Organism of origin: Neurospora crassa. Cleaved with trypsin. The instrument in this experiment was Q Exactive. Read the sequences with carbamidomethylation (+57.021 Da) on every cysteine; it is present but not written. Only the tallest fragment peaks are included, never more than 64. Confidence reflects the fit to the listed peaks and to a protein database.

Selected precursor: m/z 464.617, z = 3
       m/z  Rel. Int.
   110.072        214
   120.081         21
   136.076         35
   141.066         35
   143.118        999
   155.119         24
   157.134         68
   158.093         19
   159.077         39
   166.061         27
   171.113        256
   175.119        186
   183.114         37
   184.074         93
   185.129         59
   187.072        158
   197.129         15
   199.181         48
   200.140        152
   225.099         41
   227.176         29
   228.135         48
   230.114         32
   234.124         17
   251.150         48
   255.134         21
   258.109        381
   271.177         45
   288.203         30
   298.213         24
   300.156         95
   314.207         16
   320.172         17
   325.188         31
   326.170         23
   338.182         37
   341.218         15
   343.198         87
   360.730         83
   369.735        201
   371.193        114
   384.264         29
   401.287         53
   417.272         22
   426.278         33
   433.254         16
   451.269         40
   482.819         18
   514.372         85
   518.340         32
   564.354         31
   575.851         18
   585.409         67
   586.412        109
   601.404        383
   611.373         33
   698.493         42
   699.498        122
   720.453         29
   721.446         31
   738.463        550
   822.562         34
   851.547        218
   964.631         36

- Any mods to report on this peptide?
  No, nothing to report.

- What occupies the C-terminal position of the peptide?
  R = arginine.

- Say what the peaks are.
  110.07 [imm(H)] | 143.12 [a2] | 157.13 [internal-LA-CO] | 158.09 [y1-NH3] | 159.08 [internal-AD-CO] | 171.11 [b2] | 175.12 [y1] | 185.13 [internal-LA] | 187.07 [internal-AD] | 199.18 [internal-LI-CO] | 225.10 [internal-HS] | 227.18 [internal-LI] | 251.15 [internal-IH] | 258.11 [internal-ADA] | 271.18 [y2-NH3] | 288.20 [y2] | 298.21 [internal-ALI] | 300.16 [internal-LAD] | 314.21 [internal-SIL] | 320.17 [internal-IHS-H2O] | 338.18 [internal-IHS] | 360.73 [y6-H2O++] | 369.74 [y6++] | 371.19 [internal-LADA] | 384.26 [y3-NH3] | 401.29 [y3] | 417.27 [y7-H2O++] | 426.28 [y7++] | 451.27 [internal-LIHS] | 482.82 [y8++] | 514.37 [y4] | 518.34 [y9++] | 575.85 [y10++] | 601.40 [y5] | 611.37 [y11++] | 720.45 [y6-H2O] | 738.46 [y6] | 851.55 [y7] | 964.63 [y8]

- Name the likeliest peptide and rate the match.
  * GLADALIHSILIR | 0.99